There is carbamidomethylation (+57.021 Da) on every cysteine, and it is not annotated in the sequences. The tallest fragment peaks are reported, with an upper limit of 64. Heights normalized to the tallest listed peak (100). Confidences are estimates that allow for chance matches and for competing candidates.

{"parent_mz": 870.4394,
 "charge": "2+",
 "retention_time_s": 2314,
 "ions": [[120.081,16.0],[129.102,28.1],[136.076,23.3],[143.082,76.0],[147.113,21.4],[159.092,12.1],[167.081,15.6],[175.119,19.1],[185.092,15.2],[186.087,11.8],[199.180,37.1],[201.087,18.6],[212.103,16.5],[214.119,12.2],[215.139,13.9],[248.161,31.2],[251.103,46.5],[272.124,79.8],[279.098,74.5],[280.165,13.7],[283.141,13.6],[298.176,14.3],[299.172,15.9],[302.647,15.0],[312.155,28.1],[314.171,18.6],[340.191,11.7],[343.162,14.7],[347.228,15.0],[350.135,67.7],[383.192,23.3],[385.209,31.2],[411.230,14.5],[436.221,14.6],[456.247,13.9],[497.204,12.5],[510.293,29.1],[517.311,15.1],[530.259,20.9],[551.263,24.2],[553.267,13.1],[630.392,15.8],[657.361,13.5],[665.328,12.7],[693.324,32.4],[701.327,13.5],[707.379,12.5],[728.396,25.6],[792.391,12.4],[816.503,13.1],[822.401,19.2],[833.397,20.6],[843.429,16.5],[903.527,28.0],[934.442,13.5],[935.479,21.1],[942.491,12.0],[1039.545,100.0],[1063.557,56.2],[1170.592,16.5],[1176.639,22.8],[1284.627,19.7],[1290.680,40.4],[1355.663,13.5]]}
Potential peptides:
  AAELANMPVDAFYVTK, confident, 99%
Theoretical neutral mass: 1738.8600 Da | Explained intensity: 49% | Cleavages seen: 14 of 15 | Protein: alanine transaminase (EmuJ_000475400, A0A068Y5S3) | Position in protein: 434-449 | Protein's organism: Echinococcus multilocularis | Neutral mass: 1738.864 Da
Explained peaks:
ion	m/z
immonium F	120.081
y1-H2O	129.102
immonium Y	136.076
b2	143.082
y1	147.113
y2	248.161
b3	272.124
internal LAN	299.172
internal PVD	312.155
internal AEL	314.171
y3	347.228
internal PVDA	383.192
b4	385.209
b5	456.247
internal DAFY	497.204
y4	510.293
internal PVDAF	530.259
b6-NH3	553.267
y5	657.361
internal PVDAFY	693.324
b7	701.327
y6	728.396
y7	843.429
y8	942.491
y9	1039.545
y10	1170.592
y11	1284.627
y12	1355.663

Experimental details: The specimen is from Echinococcus multilocularis. Experimental condition: material: metacestode vesicle tissue; method: nanoLC C18, Q Exactive, data-dependent label-free. Protein cleavage by trypsin. Fragmentation was done with HCD.